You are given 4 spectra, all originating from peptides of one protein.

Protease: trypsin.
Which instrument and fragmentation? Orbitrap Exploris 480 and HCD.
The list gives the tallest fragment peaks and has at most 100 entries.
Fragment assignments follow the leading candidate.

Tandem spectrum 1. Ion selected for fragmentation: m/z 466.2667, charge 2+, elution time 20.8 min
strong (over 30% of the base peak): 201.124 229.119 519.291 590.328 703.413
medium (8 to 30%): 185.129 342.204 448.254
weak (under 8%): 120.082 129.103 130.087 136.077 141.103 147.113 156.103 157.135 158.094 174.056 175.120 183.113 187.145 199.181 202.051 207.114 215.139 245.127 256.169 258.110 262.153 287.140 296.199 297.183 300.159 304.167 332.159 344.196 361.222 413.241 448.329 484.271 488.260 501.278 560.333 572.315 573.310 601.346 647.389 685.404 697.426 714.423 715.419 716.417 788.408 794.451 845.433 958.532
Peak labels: y1 at 175.12; y2 at 262.15; y3 at 361.22; y4 at 448.25; y5 at 519.29; y6 at 590.33; y7 at 703.41; b2 at 229.12; b3 at 342.20; b4 at 413.24; y1-NH3 at 158.09; y2-NH3 at 245.13; y3-NH3 at 344.20; y5-H2O at 501.28; y6-H2O at 572.32; y7-H2O at 685.40; a2 at 201.12; int(LA-CO) at 157.14; int(LA) at 185.13; int(LAA) at 256.17
Assignment: DLLAASVSR
ID confidence: 99%

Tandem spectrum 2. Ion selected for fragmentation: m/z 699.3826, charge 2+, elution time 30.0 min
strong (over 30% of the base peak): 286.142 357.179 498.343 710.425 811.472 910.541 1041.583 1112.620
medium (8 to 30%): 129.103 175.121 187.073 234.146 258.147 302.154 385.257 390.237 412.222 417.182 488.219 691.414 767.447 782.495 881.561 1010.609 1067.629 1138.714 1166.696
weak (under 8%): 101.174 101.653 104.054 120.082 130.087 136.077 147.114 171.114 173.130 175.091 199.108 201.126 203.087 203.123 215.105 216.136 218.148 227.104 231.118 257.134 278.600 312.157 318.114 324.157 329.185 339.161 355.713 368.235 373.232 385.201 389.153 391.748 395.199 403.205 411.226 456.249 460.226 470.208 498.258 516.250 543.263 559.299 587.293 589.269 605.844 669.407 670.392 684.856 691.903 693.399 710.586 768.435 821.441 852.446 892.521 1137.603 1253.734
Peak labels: y1 at 175.12; y3 at 385.26; y4 at 498.34; y6 at 710.43; y6²⁺ at 355.71; y7 at 811.47; y8 at 910.54; y9 at 1041.58; y10 at 1112.62; b2 at 187.07; b3 at 286.14; b4 at 357.18; b5 at 488.22; b6 at 587.29; y3-NH3 at 368.24; y6-NH3 at 693.40; b5-H2O at 470.21; a3 at 258.15; a4 at 329.19; a5 at 460.23; int(VA) at 171.11; int(VT-CO) at 173.13; int(AM-CO) at 175.09; int(TP) at 199.11; int(VT) at 201.13; int(AM) at 203.09; int(MV-CO) at 203.12; int(DV) at 215.11; int(MV) at 231.12; int(VAM) at 302.15; int(AMVT) at 403.21; int(DVAM) at 417.18; immonium M at 104.05
Assignment: ADVAMVTPDLPLR
ID confidence: 99%

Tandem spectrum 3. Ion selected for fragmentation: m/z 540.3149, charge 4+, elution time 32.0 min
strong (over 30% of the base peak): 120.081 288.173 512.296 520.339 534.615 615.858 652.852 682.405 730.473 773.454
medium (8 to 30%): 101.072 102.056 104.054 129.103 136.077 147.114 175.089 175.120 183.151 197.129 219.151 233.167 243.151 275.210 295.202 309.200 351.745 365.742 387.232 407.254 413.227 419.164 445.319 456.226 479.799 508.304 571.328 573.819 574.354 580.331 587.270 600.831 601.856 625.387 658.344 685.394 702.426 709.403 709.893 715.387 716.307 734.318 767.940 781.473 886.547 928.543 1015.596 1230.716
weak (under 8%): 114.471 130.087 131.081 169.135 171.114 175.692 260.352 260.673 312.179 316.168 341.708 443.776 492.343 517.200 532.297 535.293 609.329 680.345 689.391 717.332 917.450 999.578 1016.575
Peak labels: y1 at 175.12; y2 at 312.18; y3 at 413.23; y4 at 512.30; y5 at 625.39; y6 at 682.41; y6²⁺ at 341.71; y7 at 781.47; y8 at 928.54; y9 at 999.58; y12²⁺ at 600.83; y13²⁺ at 658.34; b3 at 407.25; b4 at 520.34; b4²⁺ at 260.67; b5²⁺ at 309.20; b6 at 730.47; b6²⁺ at 365.74; b8²⁺ at 479.80; b9²⁺ at 508.30; b11²⁺ at 580.33; b11³⁺ at 387.23; b12 at 1230.72; b12²⁺ at 615.86; b13²⁺ at 689.39; b11-H2O²⁺ at 571.33; a4 at 492.34; int(GL) at 171.11; immonium F at 120.08
Assignment: IRHLPIIDGSGAFVGLVTHR
ID confidence: 99%
Likely interfering peptide: WLSAM(+15.99)ELAQEGLKK (3+), giving y1 at 147.11; y2 at 275.21; y4 at 445.32; b6 at 734.32; y7 at 773.45; y8 at 886.55

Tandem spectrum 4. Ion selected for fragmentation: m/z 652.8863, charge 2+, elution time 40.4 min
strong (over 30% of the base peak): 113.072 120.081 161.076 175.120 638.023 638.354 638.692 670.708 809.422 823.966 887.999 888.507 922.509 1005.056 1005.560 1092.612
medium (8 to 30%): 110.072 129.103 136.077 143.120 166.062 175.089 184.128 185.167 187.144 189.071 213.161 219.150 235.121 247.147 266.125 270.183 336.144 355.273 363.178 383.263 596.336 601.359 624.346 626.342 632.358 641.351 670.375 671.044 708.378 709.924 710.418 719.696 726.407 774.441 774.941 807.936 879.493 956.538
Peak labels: y1 at 175.12; y6 at 708.38; y7 at 809.42; y8 at 922.51; y10 at 1092.61; b2 at 213.16; b3 at 270.18; a2 at 185.17; immonium F at 120.08
Assignment: LVGILTASDFIR
ID confidence: 99%

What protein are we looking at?
CBS domain-containing protein (C3Y92_10330, A0A4P6HNI6, Solidesulfovibrio carbinolicus).

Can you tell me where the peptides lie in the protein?
IRHLPIIDGSGAFVGLVTHR (33-52), DLLAASVSR (53-61), ADVAMVTPDLPLR (85-97), LVGILTASDFIR (119-130).

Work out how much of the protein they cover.
Residues covered: 54; residues in the protein: 152; coverage: 36%.